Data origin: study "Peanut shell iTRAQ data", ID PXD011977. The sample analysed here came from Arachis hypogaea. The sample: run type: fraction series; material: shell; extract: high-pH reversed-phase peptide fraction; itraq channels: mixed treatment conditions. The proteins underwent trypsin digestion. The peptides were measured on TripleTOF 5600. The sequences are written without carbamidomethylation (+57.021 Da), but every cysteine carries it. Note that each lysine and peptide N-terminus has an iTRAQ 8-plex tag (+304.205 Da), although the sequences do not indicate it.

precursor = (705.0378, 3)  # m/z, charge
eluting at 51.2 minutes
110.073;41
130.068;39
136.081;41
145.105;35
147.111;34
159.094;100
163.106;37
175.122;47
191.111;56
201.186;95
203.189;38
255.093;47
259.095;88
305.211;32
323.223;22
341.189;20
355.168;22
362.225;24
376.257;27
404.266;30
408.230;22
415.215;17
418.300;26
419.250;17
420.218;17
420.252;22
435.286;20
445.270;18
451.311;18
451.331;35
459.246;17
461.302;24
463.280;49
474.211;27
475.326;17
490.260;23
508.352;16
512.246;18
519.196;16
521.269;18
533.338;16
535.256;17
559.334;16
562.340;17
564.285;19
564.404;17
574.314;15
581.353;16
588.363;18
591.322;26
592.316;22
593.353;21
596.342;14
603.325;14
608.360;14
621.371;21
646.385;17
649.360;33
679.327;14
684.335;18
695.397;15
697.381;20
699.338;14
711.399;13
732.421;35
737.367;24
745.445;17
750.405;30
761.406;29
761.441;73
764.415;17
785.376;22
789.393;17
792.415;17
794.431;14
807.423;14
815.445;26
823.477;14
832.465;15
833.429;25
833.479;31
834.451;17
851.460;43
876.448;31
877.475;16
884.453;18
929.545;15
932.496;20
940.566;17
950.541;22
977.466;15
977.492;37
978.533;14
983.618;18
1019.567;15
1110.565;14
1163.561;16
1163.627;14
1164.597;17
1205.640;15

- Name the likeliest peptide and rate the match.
  GTWTTVWTDGLTSLDR
Confidence in the match: 0.99
Competing matches: none close

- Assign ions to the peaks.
  159.094: immonium W
175.122: y1
305.211: whole tag
435.286: a2
445.270: b2-H2O
463.280: b2
490.260: y4
621.371: a3
649.360: b3
750.405: b4
761.406: y7
833.429: b5-H2O
851.460: b5
876.448: y8
932.496: b6-H2O
950.541: b6
977.492: y9
1163.561: y10

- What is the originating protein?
  Ribulose bisphosphate carboxylase large chain (Ahy_A09g044407, A0A445BK17), residues 71 to 86 (not unique: other genes encoding it, 8).

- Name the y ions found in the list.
  y1, y4, y7, y8, y9 and y10.

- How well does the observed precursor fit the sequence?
  From the calculated m/z, 705.0338, an error of +5.7 ppm follows.